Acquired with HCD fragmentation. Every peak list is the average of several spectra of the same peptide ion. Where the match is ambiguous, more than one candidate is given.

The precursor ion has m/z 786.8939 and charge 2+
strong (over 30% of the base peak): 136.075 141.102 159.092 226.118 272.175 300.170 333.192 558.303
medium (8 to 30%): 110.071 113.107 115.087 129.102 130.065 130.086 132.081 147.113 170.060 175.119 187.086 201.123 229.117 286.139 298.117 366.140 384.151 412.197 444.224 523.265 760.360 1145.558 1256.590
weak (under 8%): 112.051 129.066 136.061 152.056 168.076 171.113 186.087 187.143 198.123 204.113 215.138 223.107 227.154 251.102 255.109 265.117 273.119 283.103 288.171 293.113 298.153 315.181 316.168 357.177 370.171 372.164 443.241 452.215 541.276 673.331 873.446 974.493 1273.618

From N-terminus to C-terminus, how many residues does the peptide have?
Peptide length = 13 residues.

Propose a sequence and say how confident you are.
IWQGNTLSDPQWK
Posterior probability: 99%

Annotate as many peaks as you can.
y1-H2O+ at 129.102, y1-NH3+ at 130.086, y1+ at 147.113, immonium W at 159.092, internal QG at 186.087, internal TL-CO at 187.143, internal PQ-CO at 198.123, internal LS at 201.123, internal TL at 215.138, internal PQ at 226.118, internal GNT-H2O at 255.109, a2+ at 272.175, internal GNT at 273.119, b2+ at 300.170, y2-H2O+ at 315.181, y2-NH3+ at 316.168, y2+ at 333.192, internal WQG at 372.164, internal PQW at 412.197, y3-H2O+ at 443.241, y3-NH3+ at 444.224, y4-NH3+ at 541.276, y4+ at 558.303, y5+ at 673.331, y6+ at 760.360, y7+ at 873.446, y8+ at 974.493, y10+ at 1145.558, y11-NH3+ at 1256.590, y11+ at 1273.618

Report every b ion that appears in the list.
b2.

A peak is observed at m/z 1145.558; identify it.
Peak m/z 1145.558 -> y10+: the last 10 residues (GNTLSDPQWK), charge 1+.

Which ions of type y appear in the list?
y1, y2, y4, y5, y6, y7, y8, y10 and y11.